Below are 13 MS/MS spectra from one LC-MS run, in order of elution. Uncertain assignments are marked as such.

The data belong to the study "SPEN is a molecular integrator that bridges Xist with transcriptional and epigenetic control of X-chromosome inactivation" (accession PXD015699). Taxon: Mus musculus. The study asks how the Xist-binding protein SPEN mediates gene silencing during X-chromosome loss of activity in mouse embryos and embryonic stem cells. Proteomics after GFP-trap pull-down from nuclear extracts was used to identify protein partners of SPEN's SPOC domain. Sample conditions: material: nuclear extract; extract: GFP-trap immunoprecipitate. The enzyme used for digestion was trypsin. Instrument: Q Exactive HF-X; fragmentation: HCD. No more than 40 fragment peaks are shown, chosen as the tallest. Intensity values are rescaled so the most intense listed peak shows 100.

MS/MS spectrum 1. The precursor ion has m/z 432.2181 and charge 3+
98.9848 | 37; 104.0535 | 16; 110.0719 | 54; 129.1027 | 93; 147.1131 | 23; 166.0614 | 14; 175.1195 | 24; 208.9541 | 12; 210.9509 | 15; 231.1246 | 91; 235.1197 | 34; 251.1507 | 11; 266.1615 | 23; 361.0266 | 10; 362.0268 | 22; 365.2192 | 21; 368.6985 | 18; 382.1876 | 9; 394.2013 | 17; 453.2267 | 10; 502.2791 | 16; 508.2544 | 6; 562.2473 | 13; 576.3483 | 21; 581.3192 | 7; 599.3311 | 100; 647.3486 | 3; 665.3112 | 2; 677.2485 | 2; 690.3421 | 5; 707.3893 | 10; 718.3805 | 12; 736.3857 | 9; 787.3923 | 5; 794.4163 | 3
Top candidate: LHGAEPKEEER
Confidence: very high, 99%
Fragment matches:
imm(H)	110.0719
y(1)	175.1195
b(2)	251.1507
y(6)^2+	394.2013
b(5)	508.2544
y(4)	562.2473
y(5)	690.3421
y(6)	787.3923
Another precursor seems to contribute: KHPHFAK, 2+, precursor 432.75. Ions: y(1) 147.1131, b(2) 266.1615, y(3) 365.2192, y(4) 502.2791, y(5) 599.3311, b(6) 718.3805, y(6) 736.3857

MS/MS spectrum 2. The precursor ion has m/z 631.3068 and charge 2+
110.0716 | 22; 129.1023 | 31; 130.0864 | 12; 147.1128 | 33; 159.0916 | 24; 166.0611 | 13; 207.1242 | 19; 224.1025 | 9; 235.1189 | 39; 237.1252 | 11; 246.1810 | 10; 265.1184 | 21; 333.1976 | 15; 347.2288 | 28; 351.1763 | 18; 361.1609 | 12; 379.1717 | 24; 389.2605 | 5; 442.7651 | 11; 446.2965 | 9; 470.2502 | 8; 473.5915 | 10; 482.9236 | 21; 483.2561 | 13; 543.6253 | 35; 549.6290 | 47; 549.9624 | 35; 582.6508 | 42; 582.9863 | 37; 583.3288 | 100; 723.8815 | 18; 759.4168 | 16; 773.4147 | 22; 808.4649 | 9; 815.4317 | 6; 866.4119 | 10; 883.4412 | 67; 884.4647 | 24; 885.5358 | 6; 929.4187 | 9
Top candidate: GSPHPTTNHWK
Confidence: high, 90%
Fragment matches:
imm(H)	110.0716
y(1)-18	129.1023
y(1)-17	130.0864
y(1)	147.1128
imm(W)	159.0916
b(3)-18	224.1025
a(4)	351.1763
b(4)-18	361.1609
b(4)	379.1717
y(3)	470.2502
y(7)-17	866.4119
y(7)	883.4412
b(9)	929.4187

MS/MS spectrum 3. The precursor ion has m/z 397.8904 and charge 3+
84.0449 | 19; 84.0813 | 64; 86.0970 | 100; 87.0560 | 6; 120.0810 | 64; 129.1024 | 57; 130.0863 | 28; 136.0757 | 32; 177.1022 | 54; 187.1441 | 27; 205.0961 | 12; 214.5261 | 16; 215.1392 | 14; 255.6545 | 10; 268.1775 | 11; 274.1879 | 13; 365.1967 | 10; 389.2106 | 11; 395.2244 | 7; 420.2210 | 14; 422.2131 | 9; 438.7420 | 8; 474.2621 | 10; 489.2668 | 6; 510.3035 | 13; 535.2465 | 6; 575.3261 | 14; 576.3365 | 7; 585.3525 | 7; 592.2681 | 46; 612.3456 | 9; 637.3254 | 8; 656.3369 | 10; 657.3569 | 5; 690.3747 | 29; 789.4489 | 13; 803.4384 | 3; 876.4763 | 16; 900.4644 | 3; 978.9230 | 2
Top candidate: LTTSVDTQKAK
Confidence: high, 90%
Fragment matches:
imm(Q-17)	84.0449
imm(K-17)	84.0813
imm(L/I)	86.0970
y(1)-18	129.1024
y(1)-17	130.0863
a(2)	187.1441
b(2)	215.1392
y(7)^2+	395.2244
y(8)^2+	438.7420
y(9)^2+	489.2668
y(6)	690.3747
y(7)	789.4489
y(8)	876.4763

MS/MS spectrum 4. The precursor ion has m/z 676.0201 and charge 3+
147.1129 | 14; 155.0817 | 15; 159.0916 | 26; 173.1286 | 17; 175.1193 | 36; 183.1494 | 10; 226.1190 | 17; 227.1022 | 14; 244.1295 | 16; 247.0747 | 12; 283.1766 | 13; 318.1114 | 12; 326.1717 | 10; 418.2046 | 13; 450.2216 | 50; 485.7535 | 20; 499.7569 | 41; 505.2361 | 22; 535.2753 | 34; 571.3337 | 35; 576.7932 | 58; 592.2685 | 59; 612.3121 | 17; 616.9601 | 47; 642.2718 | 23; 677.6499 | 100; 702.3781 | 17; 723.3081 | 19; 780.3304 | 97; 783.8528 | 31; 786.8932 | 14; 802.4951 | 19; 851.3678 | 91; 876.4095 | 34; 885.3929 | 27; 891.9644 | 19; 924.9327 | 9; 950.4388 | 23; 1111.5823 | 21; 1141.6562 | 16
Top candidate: KDPLDSNDPEITKNIAQK
Confidence: low, 60%
Fragment matches:
y(1)	147.1129
b(2)-18	226.1190
b(2)-17	227.1022
b(2)	244.1295
y(10)^2+	571.3337
y(14)^2+	786.8932
b(8)	885.3929
y(16)^2+	891.9644
y(10)	1141.6562

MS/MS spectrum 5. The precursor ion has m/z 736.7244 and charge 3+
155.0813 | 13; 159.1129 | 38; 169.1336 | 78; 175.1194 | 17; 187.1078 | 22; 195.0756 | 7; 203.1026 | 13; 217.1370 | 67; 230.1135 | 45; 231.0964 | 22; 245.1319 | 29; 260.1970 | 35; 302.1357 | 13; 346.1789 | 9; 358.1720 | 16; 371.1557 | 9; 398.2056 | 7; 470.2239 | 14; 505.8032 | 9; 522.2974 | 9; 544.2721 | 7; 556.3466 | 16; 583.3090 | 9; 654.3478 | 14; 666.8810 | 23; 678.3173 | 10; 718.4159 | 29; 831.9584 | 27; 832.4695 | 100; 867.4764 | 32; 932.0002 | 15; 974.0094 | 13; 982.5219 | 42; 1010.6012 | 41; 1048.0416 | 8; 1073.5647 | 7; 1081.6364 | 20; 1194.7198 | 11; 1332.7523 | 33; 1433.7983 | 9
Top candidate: LMTEATQTPSSSKKPVFDLK
Confidence: very high, 99%
Fragment matches:
internal-TE-28	203.1026
a(2)	217.1370
internal-TQ	230.1135
internal-TE	231.0964
b(2)	245.1319
y(2)	260.1970
internal-TEA	302.1357
b(3)	346.1789
y(4)	522.2974
y(12)^2+	666.8810
y(6)	718.4159
y(15)^2+	831.9584
y(16)^2+	867.4764
y(17)^2+	932.0002
y(18)-17^2+	974.0094
y(18)^2+	982.5219
y(19)^2+	1048.0416
y(12)	1332.7523
y(13)	1433.7983
Another precursor seems to contribute: SVTQQPGSEVIAPQKTPAQLK, 3+, precursor 736.41. Ions: b(2) 187.1078, b(5) 544.2721, y(5) 556.3466, y(9) 1010.6012, y(10) 1081.6364, y(11) 1194.7198

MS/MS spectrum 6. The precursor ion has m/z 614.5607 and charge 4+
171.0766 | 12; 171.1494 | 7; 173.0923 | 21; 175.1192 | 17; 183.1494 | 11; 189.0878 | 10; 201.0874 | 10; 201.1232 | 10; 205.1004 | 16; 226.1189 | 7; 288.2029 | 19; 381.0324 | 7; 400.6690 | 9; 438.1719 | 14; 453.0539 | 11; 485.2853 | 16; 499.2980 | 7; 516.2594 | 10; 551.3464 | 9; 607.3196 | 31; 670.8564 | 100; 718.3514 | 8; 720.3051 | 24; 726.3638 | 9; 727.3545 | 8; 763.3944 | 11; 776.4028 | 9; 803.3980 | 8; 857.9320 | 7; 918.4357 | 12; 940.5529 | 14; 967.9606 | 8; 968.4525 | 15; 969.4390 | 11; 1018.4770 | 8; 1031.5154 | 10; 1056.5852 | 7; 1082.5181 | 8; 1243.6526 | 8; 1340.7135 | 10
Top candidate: GGGHEPQGPLGQPPEEELERLTK
Confidence: low, 60%
Fragment matches:
b(9)-17^2+	400.6690
b(5)	438.1719
y(11)^2+	670.8564
b(8)	720.3051
y(13)^2+	763.3944
y(10)	1243.6526
y(11)	1340.7135

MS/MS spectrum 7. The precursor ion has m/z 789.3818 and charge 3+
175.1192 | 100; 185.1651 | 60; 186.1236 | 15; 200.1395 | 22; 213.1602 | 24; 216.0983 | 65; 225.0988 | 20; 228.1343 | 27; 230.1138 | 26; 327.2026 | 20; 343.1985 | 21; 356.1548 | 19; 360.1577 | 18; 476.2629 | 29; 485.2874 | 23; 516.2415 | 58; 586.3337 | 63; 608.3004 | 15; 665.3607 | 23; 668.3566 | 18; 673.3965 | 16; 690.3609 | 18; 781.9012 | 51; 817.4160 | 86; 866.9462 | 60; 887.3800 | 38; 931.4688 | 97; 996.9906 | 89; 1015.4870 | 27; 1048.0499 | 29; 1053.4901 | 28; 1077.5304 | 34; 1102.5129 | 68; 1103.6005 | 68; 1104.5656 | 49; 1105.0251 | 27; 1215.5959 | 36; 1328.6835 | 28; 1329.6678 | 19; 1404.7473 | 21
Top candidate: SASQMEVASFLLSKENQPEDR
Confidence: very high, 99%
Fragment matches:
y(1)	175.1192
internal-SQ	216.0983
b(4)-18	356.1548
internal-MEV	360.1577
y(4)	516.2415
y(10)^2+	608.3004
y(13)^2+	781.9012
y(14)^2+	817.4160
y(15)^2+	866.9462
y(7)	887.3800
y(16)^2+	931.4688
y(17)^2+	996.9906
y(8)	1015.4870
y(9)	1102.5129
y(10)	1215.5959
y(11)	1328.6835

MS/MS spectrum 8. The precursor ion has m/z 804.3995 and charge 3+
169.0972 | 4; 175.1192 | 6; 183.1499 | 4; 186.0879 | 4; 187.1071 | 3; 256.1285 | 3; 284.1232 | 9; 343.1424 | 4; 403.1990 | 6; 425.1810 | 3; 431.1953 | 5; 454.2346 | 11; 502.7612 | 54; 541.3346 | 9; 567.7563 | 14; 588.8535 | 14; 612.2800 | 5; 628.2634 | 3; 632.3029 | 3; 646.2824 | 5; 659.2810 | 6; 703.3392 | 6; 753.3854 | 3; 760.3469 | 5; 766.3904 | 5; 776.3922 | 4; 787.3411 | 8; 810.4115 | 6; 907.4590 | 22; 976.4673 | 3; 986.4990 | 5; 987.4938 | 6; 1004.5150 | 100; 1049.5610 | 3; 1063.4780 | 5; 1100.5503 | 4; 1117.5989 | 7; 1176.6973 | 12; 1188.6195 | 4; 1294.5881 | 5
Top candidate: VSSSSGSPAFSSAAALPPGSYASLGR
Confidence: high, 90%
Fragment matches:
b(2)-18	169.0972
y(1)	175.1192
b(2)	187.1071
b(3)-18	256.1285
internal-SPAF	403.1990
y(9)^2+	454.2346
y(10)^2+	502.7612
y(7)	753.3854
b(9)	760.3469
y(8)	810.4115
y(9)	907.4590
y(10)-18	986.4990
y(10)-17	987.4938
y(10)	1004.5150
b(12)-18	1063.4780
y(11)	1117.5989
b(15)	1294.5881

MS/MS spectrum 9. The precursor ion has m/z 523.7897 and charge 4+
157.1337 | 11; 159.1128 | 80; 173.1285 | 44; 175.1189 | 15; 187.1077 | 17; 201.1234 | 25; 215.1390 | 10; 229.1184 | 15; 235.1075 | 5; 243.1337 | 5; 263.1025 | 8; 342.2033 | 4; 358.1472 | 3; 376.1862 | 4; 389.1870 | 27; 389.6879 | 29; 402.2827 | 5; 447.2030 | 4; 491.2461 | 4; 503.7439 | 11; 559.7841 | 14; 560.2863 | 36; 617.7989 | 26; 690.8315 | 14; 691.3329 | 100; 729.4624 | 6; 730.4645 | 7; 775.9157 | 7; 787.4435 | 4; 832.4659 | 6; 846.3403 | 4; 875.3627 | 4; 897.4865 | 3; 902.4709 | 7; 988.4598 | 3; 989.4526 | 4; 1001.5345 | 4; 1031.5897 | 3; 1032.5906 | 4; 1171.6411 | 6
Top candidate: SLVEIIEHGLVDEQQKVR
Confidence: very high, 99%
Fragment matches:
a(2)	173.1285
y(1)	175.1189
b(2)	201.1234
internal-LVE	342.2033
y(3)	402.2827
y(13)^2+	775.9157
y(6)	787.4435
y(14)^2+	832.4659
y(7)	902.4709
y(8)	1001.5345
y(10)	1171.6411

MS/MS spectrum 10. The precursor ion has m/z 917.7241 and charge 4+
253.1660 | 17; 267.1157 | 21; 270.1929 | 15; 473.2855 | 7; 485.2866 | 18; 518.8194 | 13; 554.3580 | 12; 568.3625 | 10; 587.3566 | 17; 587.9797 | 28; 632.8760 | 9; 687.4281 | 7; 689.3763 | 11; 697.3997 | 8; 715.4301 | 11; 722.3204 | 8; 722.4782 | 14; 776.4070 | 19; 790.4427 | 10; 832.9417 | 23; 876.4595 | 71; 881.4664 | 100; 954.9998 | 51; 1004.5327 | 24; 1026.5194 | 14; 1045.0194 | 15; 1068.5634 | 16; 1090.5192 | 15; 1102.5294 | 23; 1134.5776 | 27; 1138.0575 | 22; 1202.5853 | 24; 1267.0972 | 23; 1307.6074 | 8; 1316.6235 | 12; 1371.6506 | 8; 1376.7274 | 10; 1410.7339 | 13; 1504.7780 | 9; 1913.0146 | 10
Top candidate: LRPLLEKWVEEADNNENLQEICKSETLVQAR
Confidence: high, 90%
Fragment matches:
b(2)-17	253.1660
b(2)	270.1929
y(4)	473.2855
b(8)^2+	518.8194
b(9)^2+	568.3625
b(10)^2+	632.8760
y(6)	687.4281
b(11)^2+	697.3997
b(13)^2+	790.4427
y(18)^2+	1045.0194
y(19)^2+	1102.5294
y(10)	1134.5776
y(20)^2+	1138.0575
y(21)^2+	1202.5853
y(22)^2+	1267.0972
y(23)-18^2+	1307.6074
y(23)^2+	1316.6235
y(12)	1376.7274
y(13)	1504.7780

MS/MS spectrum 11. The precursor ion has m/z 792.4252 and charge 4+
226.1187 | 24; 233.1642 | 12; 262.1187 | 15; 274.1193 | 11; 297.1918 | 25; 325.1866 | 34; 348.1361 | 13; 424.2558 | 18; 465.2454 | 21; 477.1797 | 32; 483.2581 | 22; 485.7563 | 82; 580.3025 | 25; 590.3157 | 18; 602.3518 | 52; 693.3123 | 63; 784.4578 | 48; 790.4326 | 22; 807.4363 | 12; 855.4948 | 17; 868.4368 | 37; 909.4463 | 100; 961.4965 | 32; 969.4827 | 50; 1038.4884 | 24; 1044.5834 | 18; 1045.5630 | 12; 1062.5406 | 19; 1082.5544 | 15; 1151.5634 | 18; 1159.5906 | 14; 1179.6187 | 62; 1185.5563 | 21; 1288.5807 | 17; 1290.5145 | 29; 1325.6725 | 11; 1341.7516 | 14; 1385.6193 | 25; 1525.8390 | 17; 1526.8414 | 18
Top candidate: ASAGPVPGAVVIAEGLHPSLPSPTGNSTPLGTSK
Confidence: high, 90%
Fragment matches:
internal-AGP	226.1187
internal-AGPV	325.1866
internal-PGAVV	424.2558
b(6)-18	465.2454
b(6)	483.2581
b(7)	580.3025
y(6)	602.3518
y(8)	790.4326
b(10)	807.4363
y(10)	961.4965
y(11)	1062.5406
y(12)	1159.5906
y(14)-18	1325.6725
b(17)	1526.8414
Another precursor seems to contribute: SLPCFEPYEFTPR, 2+, precursor 793.37. Ions: y(7) 909.4463, y(8) 1038.4884, y(9) 1185.5563, y(11) 1385.6193

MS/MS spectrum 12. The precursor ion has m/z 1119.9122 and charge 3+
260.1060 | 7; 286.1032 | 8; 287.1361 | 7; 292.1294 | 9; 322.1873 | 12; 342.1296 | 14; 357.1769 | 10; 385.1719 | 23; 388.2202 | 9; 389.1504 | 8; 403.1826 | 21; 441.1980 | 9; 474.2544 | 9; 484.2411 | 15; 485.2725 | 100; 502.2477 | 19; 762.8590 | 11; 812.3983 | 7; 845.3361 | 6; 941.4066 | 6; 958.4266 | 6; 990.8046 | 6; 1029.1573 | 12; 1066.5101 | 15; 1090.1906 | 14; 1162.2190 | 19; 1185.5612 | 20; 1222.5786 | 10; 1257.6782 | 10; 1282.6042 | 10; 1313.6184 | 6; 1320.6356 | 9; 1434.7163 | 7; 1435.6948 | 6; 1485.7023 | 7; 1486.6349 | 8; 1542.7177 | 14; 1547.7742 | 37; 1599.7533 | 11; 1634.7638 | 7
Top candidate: SLQYSRAEVLDDGLPEDVLFGNLDLLPPSGK
Confidence: low, 60%
Fragment matches:
internal-PED	342.1296
y(4)	388.2202
internal-PEDV	441.1980
y(5)	485.2725
y(12)	1257.6782
b(14)	1547.7742

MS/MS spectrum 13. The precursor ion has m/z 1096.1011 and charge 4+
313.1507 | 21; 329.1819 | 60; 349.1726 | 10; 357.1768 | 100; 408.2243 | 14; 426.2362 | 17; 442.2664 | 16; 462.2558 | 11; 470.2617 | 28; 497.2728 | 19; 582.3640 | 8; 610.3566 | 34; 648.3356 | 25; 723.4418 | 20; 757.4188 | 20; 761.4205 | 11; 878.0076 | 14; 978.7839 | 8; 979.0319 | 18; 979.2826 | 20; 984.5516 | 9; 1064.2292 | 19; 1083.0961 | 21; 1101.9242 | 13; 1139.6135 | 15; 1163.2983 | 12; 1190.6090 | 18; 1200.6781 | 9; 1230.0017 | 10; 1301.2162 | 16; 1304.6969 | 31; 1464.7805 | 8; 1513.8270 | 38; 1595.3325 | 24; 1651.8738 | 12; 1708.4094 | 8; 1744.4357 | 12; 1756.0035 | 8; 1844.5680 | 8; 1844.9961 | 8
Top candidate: DAGILPQSLALIFNSLQGQLHPTPDLKPLLSNEVIWLDSK
Confidence: high, 90%
Fragment matches:
internal-PQS	313.1507
a(4)	329.1819
y(3)	349.1726
b(4)	357.1768
internal-LPQS	426.2362
a(5)	442.2664
y(4)	462.2558
b(5)	470.2617
internal-PQSLA	497.2728
internal-PQSLAL	610.3566
y(5)	648.3356
y(13)^2+	757.4188
y(6)	761.4205
y(15)^2+	878.0076
y(19)^2+	1083.0961
y(10)	1190.6090
y(32)^3+	1200.6781
y(26)^2+	1464.7805
y(13)	1513.8270